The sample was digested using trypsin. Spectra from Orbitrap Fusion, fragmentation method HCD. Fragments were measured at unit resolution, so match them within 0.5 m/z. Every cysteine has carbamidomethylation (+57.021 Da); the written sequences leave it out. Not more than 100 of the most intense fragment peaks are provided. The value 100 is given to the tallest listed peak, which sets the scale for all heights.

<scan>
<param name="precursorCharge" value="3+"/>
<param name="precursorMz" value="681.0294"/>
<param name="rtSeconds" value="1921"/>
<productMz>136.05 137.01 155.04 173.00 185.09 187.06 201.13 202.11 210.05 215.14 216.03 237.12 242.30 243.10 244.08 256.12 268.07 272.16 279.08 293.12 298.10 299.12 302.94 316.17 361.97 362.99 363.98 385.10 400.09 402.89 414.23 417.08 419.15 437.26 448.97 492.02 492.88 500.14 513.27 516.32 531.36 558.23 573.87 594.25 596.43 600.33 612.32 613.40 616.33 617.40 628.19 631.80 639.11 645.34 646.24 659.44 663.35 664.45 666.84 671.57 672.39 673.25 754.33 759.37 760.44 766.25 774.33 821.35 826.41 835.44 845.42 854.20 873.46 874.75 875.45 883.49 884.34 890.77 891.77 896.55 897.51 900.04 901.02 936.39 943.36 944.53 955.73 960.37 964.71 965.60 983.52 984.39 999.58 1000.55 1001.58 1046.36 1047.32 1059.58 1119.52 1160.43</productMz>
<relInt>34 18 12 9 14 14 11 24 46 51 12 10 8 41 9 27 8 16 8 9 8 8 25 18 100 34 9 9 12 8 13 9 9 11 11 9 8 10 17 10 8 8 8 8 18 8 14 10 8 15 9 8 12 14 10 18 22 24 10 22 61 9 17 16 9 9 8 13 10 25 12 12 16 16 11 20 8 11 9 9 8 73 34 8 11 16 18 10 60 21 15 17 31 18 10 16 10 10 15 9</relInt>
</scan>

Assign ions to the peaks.
y1 at 155.04, a2 at 215.14, b2 at 243.10, y2 at 256.12, y3 at 385.10, y5 at 513.27, y16 3+ at 600.33, y6 at 612.32, y15 2+ at 835.44, y16 2+ at 900.04, y17 2+ at 964.71, y9 at 983.52, y10 at 1119.52

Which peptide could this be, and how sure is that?
IEEGDELK[Label:13C(6)15N(2)]K[Label:13C(6)15N(2)]EEIVGAETK[Label:13C(6)15N(2)], probability 0.99

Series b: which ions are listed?
b2.

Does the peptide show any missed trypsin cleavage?
Zero.

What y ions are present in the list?
y1, y2, y3, y5, y6, y9, y10, y15, y16 and y17.